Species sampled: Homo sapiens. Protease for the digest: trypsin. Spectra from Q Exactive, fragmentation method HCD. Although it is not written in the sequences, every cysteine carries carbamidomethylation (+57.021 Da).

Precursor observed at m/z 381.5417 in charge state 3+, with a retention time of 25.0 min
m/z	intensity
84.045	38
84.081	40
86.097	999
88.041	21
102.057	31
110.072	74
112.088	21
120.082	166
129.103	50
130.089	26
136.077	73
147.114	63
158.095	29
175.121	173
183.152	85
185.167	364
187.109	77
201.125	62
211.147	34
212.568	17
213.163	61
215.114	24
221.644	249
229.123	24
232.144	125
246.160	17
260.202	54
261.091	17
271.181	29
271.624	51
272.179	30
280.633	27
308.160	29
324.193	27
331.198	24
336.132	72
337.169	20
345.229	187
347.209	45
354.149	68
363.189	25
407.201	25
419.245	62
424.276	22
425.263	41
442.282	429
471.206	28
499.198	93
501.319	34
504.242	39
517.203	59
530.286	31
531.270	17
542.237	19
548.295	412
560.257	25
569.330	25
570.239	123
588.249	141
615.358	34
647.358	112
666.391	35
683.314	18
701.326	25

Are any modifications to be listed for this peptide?
No modification to report.

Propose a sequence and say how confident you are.
ESHYALPLGR
Probability correct: 99%

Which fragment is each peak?
175.121 y1, 232.144 y2, 345.229 y3, 442.282 y4, 221.644 y4^2+, 354.149 b3, 517.203 b4, 588.249 b5, 701.326 b6, 158.095 y1-NH3, 215.114 y2-NH3, 425.263 y4-NH3, 336.132 b3-H2O, 499.198 b4-H2O, 570.239 b5-H2O, 683.314 b6-H2O, 102.057 a1, 183.152 LP-CO internal, 211.147 LP internal, 84.045 imm E-H2O, 86.097 imm L/I, 110.072 imm H, 112.088 imm R-NH3, 136.077 imm Y

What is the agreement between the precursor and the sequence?
The error is +13.3 ppm relative to the theoretical m/z of 381.5366.